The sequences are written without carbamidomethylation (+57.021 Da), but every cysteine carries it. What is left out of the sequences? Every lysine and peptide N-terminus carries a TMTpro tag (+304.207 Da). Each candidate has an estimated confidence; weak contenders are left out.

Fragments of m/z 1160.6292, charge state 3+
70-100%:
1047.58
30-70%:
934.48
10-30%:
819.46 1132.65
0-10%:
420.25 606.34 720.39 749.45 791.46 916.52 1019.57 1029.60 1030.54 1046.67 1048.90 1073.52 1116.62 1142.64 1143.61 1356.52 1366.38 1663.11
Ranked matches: {"YGEDGLAGESVEFQNLATLKPSNK": "toss-up, 60%", "another sequence or form": "toss-up, 40%"}
Fragment matches:
y4	749.45
y15++	1142.64
b20++	1366.38

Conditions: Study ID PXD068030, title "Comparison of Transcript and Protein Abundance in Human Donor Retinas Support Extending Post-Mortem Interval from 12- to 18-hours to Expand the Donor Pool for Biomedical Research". Sample species: Homo sapiens. Sample details: material: retina (macular punch inferior to fovea); mixed in multiplex: post-mortem interval 12 h and 18 h, 7 donors; fraction: high pH fraction 29% acetonitrile. Digestion of the proteins employed trypsin. Instrument: Orbitrap Eclipse (fragmentation by CID). Fragments were measured at unit resolution, so match them within 0.5 m/z.